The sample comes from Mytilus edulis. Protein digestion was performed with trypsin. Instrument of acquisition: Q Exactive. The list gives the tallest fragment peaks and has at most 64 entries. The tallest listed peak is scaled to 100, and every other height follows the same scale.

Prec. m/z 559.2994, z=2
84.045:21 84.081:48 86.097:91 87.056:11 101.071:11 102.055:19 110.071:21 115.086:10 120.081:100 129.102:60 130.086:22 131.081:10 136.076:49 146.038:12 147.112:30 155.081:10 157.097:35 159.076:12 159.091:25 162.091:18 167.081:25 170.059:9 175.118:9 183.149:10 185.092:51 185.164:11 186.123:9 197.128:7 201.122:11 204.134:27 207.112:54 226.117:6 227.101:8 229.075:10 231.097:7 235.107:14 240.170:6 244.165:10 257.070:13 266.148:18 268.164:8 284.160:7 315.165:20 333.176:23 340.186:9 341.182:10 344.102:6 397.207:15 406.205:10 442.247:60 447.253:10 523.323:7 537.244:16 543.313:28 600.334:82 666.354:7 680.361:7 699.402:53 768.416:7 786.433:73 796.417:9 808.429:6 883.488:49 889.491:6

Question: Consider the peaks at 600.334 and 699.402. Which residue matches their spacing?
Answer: They sit 99.068 apart, and that matches valine (V) (residue mass 99.068).

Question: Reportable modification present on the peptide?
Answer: None.

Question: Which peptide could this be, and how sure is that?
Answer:
#1 FSPSVGPIEGK	0.99

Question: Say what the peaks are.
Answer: 84.045 immonium E-H2O, 84.081 immonium K-NH3, 86.097 immonium L/I, 102.055 immonium E, 120.081 immonium F, 129.102 y(1)-H2O, 130.086 y(1)-NH3, 147.112 y(1), 155.081 int GP, 157.097 int VG, 167.081 int SP-H2O, 185.092 int SP, 186.123 y(2)-H2O, 204.134 y(2), 207.112 a(2), 235.107 b(2), 266.148 int PSV-H2O, 268.164 int GPI, 284.160 int PSV, 315.165 y(3)-H2O, 333.176 y(3), 340.186 int PIE, 341.182 int PSVG, 397.207 int GPIE, 442.247 y(9)²⁺, 543.313 y(5), 600.334 y(6), 699.402 y(7), 768.416 y(8)-H2O, 786.433 y(8), 883.488 y(9)

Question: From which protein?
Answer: Hepatocyte growth factor receptor (MEDL_1022, A0A8S3PRS7), residues 1473 to 1483; the same sequence is also encoded elsewhere (other genes: 1).

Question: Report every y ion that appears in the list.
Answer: y1, y2, y3, y5, y6, y7, y8 and y9.

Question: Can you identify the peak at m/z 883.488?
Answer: m/z 883.488 = y(9); the last 9 residues (PSVGPIEGK), charge 1+.